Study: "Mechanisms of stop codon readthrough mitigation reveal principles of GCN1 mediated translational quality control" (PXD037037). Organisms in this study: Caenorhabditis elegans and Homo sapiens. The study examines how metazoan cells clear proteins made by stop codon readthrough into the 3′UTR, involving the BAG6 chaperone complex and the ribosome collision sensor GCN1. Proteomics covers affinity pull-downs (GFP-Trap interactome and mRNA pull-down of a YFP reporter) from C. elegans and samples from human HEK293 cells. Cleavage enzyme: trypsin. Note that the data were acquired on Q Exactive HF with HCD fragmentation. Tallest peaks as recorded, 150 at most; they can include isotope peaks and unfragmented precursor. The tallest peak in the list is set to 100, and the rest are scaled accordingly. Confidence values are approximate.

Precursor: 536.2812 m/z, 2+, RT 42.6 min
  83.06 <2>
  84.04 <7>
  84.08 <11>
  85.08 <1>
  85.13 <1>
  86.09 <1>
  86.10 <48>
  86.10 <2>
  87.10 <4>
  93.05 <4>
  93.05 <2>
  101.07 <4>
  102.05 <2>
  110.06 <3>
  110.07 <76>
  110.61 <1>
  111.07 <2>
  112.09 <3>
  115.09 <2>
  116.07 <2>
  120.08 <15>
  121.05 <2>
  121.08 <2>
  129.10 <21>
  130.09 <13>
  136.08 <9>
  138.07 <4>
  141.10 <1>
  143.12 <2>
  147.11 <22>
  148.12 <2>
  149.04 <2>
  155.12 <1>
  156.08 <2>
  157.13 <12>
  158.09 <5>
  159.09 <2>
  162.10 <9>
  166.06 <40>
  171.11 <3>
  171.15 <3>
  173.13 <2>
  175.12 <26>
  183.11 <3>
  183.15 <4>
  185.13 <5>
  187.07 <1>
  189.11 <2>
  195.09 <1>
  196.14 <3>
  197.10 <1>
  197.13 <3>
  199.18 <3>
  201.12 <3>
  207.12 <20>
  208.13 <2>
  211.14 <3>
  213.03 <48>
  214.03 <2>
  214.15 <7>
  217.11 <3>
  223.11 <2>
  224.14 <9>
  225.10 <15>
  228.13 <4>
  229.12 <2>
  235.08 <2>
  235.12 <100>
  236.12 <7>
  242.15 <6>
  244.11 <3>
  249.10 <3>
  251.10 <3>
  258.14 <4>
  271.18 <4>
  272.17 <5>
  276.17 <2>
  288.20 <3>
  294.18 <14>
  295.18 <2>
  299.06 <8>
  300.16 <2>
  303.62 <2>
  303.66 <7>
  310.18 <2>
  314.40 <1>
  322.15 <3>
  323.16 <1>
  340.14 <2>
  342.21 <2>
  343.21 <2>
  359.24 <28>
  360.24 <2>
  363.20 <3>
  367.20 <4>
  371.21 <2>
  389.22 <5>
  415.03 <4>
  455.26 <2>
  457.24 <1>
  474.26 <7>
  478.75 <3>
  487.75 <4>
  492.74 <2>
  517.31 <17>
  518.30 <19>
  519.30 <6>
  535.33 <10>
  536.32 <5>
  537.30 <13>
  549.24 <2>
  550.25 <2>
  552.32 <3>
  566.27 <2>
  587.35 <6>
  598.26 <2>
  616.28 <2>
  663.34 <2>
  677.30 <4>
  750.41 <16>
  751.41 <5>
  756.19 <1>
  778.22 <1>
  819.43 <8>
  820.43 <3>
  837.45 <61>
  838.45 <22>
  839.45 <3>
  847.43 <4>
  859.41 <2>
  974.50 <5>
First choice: PHSYLDAIR 99%
Modified residues: none | Elemental formula: C48H74N14O14 | Calculated mass: 1070.5509 Da | Precursor mass error: -2.8 ppm | Bond coverage: 8 of 8 | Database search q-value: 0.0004 | From protein: E3 ubiquitin-protein ligase makorin-2 (MKRN2, Q9H000) | Organism: Homo sapiens | Measured neutral mass: 1070.548 Da | Order not shown by the fragments: none
Interpreted peaks: imm(L/I) = 86.10, imm(L/I) M+1 = 87.10, imm(H) = 110.07, imm(H) M+1 = 111.07, imm(R-NH3) = 112.09, imm(Y) = 136.08, AI-CO internal = 157.13, y1-NH3 = 158.09, y1 = 175.12, AI internal = 185.13, DA internal = 187.07, HS-CO internal = 197.10, LD-CO internal = 201.12, a2 = 207.12, a2 M+1 = 208.13, b2-H2O = 217.11, SY-CO internal = 223.11, HS internal = 225.10, LD internal = 229.12, b2 = 235.12, b2 M+1 = 236.12, SY internal = 251.10, y2-NH3 = 271.18, y2 = 288.20, y5++ = 294.18, LDA internal = 300.16, b3 = 322.15, y3-NH3 = 342.21, y3 = 359.24, y3 M+1 = 360.24, y6-NH3++ = 367.20, y4-NH3 = 457.24, y4 = 474.26, y8-H2O++ = 478.75, y8++ = 487.75, y5 = 587.35, y6 = 750.41, y6 M+1 = 751.41, y7-H2O = 819.43, y7 = 837.45, y7 M+1 = 838.45, y7 M+2 = 839.45, y8 = 974.50